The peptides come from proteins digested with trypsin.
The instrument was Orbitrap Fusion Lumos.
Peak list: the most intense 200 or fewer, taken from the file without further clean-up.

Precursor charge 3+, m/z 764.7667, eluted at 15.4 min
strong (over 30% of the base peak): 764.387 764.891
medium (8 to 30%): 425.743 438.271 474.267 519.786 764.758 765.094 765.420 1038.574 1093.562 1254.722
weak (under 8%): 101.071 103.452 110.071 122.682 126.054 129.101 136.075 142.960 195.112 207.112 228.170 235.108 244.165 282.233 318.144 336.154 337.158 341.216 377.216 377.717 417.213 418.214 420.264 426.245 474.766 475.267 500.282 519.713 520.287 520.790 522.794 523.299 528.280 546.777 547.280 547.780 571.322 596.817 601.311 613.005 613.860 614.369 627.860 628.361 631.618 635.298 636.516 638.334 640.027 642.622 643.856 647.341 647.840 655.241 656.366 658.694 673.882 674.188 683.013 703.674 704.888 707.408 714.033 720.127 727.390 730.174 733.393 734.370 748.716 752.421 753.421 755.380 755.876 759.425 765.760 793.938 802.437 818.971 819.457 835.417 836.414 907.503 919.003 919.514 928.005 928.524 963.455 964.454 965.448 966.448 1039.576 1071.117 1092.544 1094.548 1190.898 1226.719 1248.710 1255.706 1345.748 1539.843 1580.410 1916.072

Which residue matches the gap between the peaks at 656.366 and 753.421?
The step is 97.055; proline (P) has residue mass 97.053 and matches it.

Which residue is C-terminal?
K = lysine.

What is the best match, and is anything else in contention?
  REEIKPPPPPLPPHPATPPPK: secure, 99%

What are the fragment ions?
110.071 [imm. H]; 129.101 [y1-H2O]; 244.165 [y2]; 341.216 [y3]; 377.216 [b6^2]; 377.717 [b6^2 isotope]; 425.743 [b7^2]; 426.245 [b7^2 isotope]; 438.271 [y4]; 474.267 [b8^2]; 474.766 [b8^2 isotope]; 475.267 [b8^2 2nd isotope]; 500.282 [a4]; 519.786 [y10^2]; 520.287 [y10^2 isotope]; 520.790 [y10^2 2nd isotope]; 522.794 [b9^2]; 523.299 [b9^2 isotope]; 528.280 [b4]; 571.322 [b10^2]; 601.311 [int. PPHPAT]; 627.860 [b11^2]; 628.361 [b11^2 isotope]; 656.366 [b5]; 707.408 [y7]; 753.421 [b6]; 818.971 [y16^2]; 919.003 [b17-H2O^2]; 919.514 [b17-NH3^2]; 928.005 [b17^2]; 1038.574 [y10]; 1039.576 [y10 isotope]; 1226.719 [a11]; 1248.710 [y12]; 1254.722 [b11]; 1345.748 [y13]; 1539.843 [y15]

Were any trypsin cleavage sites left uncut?
1 left uncut: after R1.

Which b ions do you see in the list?
b4, b5, b6, b7, b8, b9, b10, b11 and b17.

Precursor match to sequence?
Calculated m/z 764.7670 implies an error of -0.3 ppm.

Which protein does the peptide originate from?
Glyceraldehyde-3-phosphate dehydrogenase, testis-specific (GAPDHS, O14556), residues 48 to 68.